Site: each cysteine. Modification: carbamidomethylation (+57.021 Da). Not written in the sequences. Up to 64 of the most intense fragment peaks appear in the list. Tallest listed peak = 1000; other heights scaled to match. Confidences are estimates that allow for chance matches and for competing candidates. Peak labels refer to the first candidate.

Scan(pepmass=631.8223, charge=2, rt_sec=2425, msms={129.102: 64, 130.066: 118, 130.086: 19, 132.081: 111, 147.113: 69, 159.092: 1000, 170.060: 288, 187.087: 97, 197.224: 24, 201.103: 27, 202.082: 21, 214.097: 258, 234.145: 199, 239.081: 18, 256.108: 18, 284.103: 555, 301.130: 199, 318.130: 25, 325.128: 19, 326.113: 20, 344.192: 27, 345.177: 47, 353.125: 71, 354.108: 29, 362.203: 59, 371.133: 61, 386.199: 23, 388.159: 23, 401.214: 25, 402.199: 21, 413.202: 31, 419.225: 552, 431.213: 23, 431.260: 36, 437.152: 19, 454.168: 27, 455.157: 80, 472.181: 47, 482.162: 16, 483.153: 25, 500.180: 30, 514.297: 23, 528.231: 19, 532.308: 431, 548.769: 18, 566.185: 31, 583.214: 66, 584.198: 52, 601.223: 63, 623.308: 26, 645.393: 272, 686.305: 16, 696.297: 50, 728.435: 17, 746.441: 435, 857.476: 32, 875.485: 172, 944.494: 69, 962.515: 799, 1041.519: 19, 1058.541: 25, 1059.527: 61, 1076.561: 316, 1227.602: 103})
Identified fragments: immonium W = 159.092; y9 = 962.515; b2-NH3 = 284.103; y4 = 419.225; y7 = 746.441; y5 = 532.308; y10 = 1076.561; y6 = 645.393; y2 = 234.145; b2 = 301.130; y8 = 875.485; y1 = 147.113; y1-H2O = 129.102; b5-NH3 = 601.223; y10-NH3 = 1059.527; b3-NH3 = 371.133; y3 = 362.203; y3-NH3 = 345.177; y8-H2O = 857.476; b4-NH3 = 500.180; y3-H2O = 344.192; prec-NH3++ = 623.308; SET internal = 318.130; y10-H2O = 1058.541; y4-H2O = 401.214; b3 = 388.159; y5-H2O = 514.297; SETL internal = 431.213; NS internal = 202.082; y4-NH3 = 402.199; y1-NH3 = 130.086; y7-H2O = 728.435
Assignment: WNSETLLGQSK
Probability correct: 99%
Calculated mass: 1261.6303 Da | Precursor mass error: -0.2 ppm | Share of listed intensity explained: 76% | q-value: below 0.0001 | Source protein: NADP-dependent oxidoreductase domain-containing protein (SMACR_01143, A0A8S8ZTS8) | Residues: 56-66 | Neutral mass: 1261.630 Da

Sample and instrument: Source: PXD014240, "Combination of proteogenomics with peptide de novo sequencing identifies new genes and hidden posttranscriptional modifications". Sampled organism(s): Sordaria macrospora. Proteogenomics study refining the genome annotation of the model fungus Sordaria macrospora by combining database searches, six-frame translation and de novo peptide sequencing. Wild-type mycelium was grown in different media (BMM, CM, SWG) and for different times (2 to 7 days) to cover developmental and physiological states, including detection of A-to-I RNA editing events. Conditions of this sample: strain: R19027 (wild type); genotype: wild type; genome: PRJNA391581; material: mycelium; time: 7 days; medium: BMM liquid medium; method: trypsin digestion, pH 8. Cleavage enzyme: trypsin.